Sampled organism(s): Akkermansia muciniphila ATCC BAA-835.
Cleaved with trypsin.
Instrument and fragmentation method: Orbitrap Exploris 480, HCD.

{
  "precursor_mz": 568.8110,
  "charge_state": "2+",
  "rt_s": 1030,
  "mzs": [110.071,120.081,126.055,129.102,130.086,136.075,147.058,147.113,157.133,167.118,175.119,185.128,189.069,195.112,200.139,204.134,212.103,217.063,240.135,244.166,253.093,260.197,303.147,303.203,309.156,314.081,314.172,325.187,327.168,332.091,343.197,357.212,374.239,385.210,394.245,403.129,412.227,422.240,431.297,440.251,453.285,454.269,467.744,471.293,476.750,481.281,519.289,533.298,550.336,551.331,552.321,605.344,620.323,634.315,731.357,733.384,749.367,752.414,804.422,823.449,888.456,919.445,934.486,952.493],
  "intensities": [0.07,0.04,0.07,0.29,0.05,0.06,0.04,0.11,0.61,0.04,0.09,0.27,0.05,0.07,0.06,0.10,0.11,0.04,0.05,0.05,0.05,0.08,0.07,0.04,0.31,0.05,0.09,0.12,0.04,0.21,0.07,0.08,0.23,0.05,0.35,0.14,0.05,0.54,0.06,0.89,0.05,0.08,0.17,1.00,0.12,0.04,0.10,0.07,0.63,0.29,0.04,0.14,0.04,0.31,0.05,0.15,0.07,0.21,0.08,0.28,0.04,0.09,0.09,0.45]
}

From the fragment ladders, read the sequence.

Since the precursor at m/z 568.8110 has charge 2+, its neutral mass is 1135.607 Da.

Start at 19.018 (water plus a proton) and follow the y series from the C-terminus:
y1 147.113: +128.095 = K
y2 204.134: +57.021 = G
y3 303.203: +99.069 = V
y4 431.297: +128.094 = K
y(n) 605.344: +174.047 = a mass that would fit A + C, or S + S
y(n) 752.414: +147.070 = F
y(n) 823.449: +71.035 = A
y(n) 952.493: +129.044 = E
Last y -> MH+ (whole peptide): 184.12 = a mass that would fit A + L/I

b series, read from the N-terminus, beginning at a proton (1.007):
b2 185.128: +184.121 = a mass that would fit A + L/I
b3 314.172: +129.044 = E
b4 385.210: +71.038 = A

Together the steps give <184.121>EAF<174.047>KVGK, with each open stretch written as its mass.

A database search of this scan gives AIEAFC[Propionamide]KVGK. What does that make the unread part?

AI weighs 184.121, for the gap of 184.121.
C[Propionamide] weighs 174.046, for the gap of 174.047.
Whole peptide: calculated 1135.606 Da, measured 1135.607.

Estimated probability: 90%
Marked peaks: [(120.081, "F immonium"), (129.102, "y1-H2O"), (130.086, "y1-NH3"), (147.113, "y1"), (157.133, "a2"), (167.118, "b2-H2O"), (185.128, "b2"), (204.134, "y2"), (303.203, "y3"), (314.172, "b3"), (357.212, "a4"), (385.210, "b4"), (412.227, "y7²⁺"), (431.297, "y4"), (467.744, "y8-H2O²⁺"), (476.750, "y8²⁺"), (605.344, "y5"), (752.414, "y6"), (823.449, "y7"), (934.486, "y8-H2O"), (952.493, "y8")]